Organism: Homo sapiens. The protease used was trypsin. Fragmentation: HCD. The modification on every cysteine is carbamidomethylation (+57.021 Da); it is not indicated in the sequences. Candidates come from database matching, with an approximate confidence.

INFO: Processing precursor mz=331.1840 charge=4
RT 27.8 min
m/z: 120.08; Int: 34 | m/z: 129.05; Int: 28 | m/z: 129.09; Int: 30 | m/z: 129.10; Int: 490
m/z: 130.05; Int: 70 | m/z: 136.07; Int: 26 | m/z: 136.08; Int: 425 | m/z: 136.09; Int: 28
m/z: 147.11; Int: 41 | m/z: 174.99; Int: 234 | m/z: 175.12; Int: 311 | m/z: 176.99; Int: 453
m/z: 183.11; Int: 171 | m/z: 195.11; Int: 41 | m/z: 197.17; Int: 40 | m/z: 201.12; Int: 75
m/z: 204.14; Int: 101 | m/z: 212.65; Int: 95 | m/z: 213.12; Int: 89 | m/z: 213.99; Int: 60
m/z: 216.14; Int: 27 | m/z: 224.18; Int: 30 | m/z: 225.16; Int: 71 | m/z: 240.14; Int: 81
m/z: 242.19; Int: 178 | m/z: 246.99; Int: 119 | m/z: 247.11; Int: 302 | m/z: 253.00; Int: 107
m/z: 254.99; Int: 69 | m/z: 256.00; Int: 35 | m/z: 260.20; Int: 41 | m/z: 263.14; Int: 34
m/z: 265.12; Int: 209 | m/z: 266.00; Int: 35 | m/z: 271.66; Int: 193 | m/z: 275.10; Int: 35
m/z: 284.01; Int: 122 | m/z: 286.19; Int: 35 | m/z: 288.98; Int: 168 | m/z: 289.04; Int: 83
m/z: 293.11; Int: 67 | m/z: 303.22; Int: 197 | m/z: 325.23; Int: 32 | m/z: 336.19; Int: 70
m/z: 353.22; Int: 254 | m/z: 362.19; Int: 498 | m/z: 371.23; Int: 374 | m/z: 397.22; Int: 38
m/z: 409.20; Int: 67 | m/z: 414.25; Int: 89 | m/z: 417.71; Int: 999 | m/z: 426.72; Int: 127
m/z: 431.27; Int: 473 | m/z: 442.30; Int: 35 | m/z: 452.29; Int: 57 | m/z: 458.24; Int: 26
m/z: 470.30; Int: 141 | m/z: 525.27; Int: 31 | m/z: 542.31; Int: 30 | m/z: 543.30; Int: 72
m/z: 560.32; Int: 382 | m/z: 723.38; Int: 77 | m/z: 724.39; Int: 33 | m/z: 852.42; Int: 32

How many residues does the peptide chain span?
10 residues.

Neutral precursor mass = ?
Mass (neutral) 1320.707 Da, computed as (m/z − 1.00728) × 4.

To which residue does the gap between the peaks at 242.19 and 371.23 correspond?
Here the gap is 129.04, a match for glutamate (E) with its residue mass of 129.04.

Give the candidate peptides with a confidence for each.
  KLEVEYEQKR | very high

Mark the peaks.
y6-H2O(2+) = 417.71, y5(2+) = 362.19, y3 = 431.27, Imm-Y = 136.08, y4 = 560.32, b3 = 371.23, y1 = 175.12, b3-H2O = 353.22, internal EY-CO = 265.12, y2 = 303.22, y4-H2O(2+) = 271.66, b2 = 242.19, b4 = 470.30, y6(2+) = 426.72, y3-NH3 = 414.25, y5 = 723.38, b2-NH3 = 225.16, internal EY = 293.11, b4-H2O = 452.29, a4 = 442.30, internal EY-H2O = 275.10, y2-NH3 = 286.19, y6 = 852.42, b2-H2O = 224.18, y4-H2O = 542.31, y3(2+) = 216.14